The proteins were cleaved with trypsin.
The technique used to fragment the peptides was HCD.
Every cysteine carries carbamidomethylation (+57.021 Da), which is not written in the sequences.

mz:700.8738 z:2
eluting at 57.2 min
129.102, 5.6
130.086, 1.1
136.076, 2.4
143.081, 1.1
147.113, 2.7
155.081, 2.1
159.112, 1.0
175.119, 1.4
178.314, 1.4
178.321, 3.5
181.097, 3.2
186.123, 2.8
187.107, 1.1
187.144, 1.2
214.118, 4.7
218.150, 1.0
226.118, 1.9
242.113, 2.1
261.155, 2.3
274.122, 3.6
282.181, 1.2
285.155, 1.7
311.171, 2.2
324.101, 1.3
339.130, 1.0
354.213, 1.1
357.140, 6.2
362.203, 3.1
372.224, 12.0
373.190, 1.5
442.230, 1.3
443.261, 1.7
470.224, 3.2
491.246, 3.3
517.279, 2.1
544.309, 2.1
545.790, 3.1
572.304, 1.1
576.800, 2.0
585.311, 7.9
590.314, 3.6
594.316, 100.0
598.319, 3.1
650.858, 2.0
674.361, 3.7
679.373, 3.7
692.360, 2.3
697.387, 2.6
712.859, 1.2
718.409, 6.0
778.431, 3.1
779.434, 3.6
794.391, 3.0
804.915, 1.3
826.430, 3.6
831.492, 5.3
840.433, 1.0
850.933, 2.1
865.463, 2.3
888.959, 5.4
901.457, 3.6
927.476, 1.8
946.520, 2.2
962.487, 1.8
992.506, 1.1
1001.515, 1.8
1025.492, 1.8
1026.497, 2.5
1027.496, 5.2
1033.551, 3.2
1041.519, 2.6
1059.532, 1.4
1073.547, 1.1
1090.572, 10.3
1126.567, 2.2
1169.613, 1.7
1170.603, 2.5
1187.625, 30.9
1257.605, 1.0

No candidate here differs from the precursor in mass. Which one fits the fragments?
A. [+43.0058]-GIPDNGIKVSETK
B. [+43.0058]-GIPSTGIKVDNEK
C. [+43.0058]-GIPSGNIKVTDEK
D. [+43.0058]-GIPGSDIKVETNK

Choose D, [+43.0058]-GIPGSDIKVETNK. b and y ion matches: 8 for A, 8 for B, 9 for C and 17 for D.

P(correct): 85%
Peak annotations: 129.102 y1-H2O | 130.086 y1-NH3 | 147.113 y1 | 155.081 internal-PG | 186.123 a2 | 214.118 b2 | 242.113 internal-PGS | 261.155 y2 | 311.171 b3 | 357.140 internal-PGSD | 362.203 y3 | 470.224 internal-PGSDI | 491.246 y4 | 517.279 y9++ | 545.790 y10++ | 572.304 y5-H2O | 585.311 y11-H2O++ | 590.314 y5 | 594.316 y11++ | 598.319 internal-PGSDIK | 650.858 y12++ | 692.360 prec-NH3++ | 718.409 y6 | 831.492 y7 | 946.520 y8 | 1033.551 y9 | 1073.547 y10-NH3 | 1090.572 y10 | 1169.613 y11-H2O | 1170.603 y11-NH3 | 1187.625 y11